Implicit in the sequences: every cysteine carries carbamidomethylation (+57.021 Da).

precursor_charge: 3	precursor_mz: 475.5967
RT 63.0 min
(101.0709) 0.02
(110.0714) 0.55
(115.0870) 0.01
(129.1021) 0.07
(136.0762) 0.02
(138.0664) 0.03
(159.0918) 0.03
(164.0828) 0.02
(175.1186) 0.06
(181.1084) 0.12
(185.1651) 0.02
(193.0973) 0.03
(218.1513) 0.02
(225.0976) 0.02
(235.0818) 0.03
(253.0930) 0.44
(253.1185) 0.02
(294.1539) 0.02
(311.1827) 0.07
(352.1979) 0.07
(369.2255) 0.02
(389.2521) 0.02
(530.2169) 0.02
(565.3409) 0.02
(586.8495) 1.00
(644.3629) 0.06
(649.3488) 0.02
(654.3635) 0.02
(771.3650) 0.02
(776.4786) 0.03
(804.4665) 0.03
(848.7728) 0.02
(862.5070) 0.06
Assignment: HDPGRPISPVPPR, secure, 99%
Modified residues: none
Mass error: -0.1 ppm
Share of listed intensity explained: 80%
Bonds covered: 6 of 12
Protein: AO13 ankyrin (unc-44, Q17343)
Ion assignments: 110.0714 imm H, 175.1186 y1, 225.0976 a2, 235.0818 b2-H2O, 253.0930 b2, 311.1827 int PGR, 352.1979 y3-NH3, 369.2255 y3, 565.3409 y5, 586.8495 y11^2, 644.3629 y12^2, 862.5070 y8

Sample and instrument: organism=Caenorhabditis elegans. Protein cleavage by trypsin. Which instrument and fragmentation? Q Exactive HF and HCD.